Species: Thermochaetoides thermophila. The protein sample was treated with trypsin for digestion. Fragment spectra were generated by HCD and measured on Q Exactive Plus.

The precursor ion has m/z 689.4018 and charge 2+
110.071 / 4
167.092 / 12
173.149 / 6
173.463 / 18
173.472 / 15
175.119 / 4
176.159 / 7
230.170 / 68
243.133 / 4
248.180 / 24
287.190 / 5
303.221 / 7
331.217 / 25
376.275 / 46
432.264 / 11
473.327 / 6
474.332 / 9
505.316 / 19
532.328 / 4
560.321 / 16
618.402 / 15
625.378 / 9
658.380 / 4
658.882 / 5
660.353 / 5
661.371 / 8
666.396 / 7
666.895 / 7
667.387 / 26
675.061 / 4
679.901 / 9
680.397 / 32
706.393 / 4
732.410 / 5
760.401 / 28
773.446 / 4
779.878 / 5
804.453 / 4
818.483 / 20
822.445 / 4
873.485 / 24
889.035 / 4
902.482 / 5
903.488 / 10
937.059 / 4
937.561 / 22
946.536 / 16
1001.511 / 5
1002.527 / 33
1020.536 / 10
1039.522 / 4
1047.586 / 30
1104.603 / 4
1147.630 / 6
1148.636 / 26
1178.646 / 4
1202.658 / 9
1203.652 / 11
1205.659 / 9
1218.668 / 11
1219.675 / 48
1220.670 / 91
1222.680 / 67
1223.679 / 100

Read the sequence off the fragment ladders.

The precursor ion (m/z 689.4018, charge 2+) has a neutral mass of 1376.789 Da.

In the y series, reading runs from the C-terminus and begins at water plus a proton (19.018):
y1 376.275: +357.257 = K(+229.16)
y2 505.316: +129.041 = E
y3 618.402: +113.086 = L/I
y5 818.483: +200.081 = possibly A + E (order not shown)
y6 946.536: +128.053 = Q
y7 1047.586: +101.050 = T
Step from the final y ion to the whole peptide (MH+): 330.21 = T with the terminal +229.16

The b series is read from the N-terminus and starts from a proton (1.007):
b1 331.217: +330.210 = T with the terminal +229.16
b2 432.264: +101.047 = T
b3 560.321: +128.057 = Q
b5 760.401: +200.080 = possibly A + E (order not shown)
b6 873.485: +113.084 = L/I
b7 1002.527: +129.042 = E
Last b -> MH+ - H2O (whole peptide): 357.26 = K(+229.16)

Sequence with mass gaps: [+229.1629]-TTQ[200.080]LEK[+229.1629]. I and L are not distinguished.

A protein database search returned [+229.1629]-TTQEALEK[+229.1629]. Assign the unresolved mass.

- EA: calculated 200.080, observed 200.080
Calculated mass 1376.792 Da; observed 1376.789 Da.

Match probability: 0.99
Assignments: intact tag 230.17, a1 303.22, b1 331.22, y1 376.28, b2 432.26, y2 505.32, a3 532.33, b3 560.32, y3 618.40, p-H2O 2+ 680.40, a5 732.41, b5 760.40, y5 818.48, b6 873.49, y6 946.54, b7 1002.53, y7 1047.59